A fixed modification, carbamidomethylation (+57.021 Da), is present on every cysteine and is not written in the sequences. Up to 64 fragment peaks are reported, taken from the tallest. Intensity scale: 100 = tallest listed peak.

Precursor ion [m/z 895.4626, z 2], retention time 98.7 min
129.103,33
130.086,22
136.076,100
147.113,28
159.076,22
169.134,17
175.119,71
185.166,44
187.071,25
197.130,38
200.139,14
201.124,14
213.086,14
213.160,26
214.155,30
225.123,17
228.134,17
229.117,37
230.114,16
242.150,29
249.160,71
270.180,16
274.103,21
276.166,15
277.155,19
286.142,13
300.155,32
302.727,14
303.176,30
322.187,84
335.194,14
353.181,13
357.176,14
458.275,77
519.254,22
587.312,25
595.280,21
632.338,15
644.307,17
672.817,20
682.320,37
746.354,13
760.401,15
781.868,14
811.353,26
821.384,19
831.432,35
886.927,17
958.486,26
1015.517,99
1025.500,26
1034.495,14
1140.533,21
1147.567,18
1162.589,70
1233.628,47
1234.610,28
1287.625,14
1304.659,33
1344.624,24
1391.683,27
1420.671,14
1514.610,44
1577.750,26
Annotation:
175.119  y1
458.275  y4
587.312  y5
958.486  y9
1015.517  y10
1162.589  y11
1233.628  y12
1304.659  y13
1391.683  y14
1577.750  y16
213.160  b2
270.180  b3
1287.625  y13-NH3
185.166  a2
886.927  prec-NH3^2
230.114  int SAA
274.103  int GES
286.142  int VGE
Ranked matches:
1. LVGESAAFGGTNVEPSVR, probability 99%
Mods: none; Formula: C77H124N22O27; Monoisotopic mass: 1788.9006 Da; Error: +5.6 ppm; Intensity explained: 36%; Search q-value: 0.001; Protein: Dystrophin-1 (dys-1, Q9TW65); Neutral mass: 1788.911 Da; Order not shown by the fragments: L1-V2, G10-V13, P15-V17

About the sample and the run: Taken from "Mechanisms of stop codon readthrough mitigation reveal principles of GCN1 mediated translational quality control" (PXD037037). The study's record names Caenorhabditis elegans and Homo sapiens. The enzyme used for digestion was trypsin. The measurements used Q Exactive HF as the mass spectrometer and HCD for fragmentation.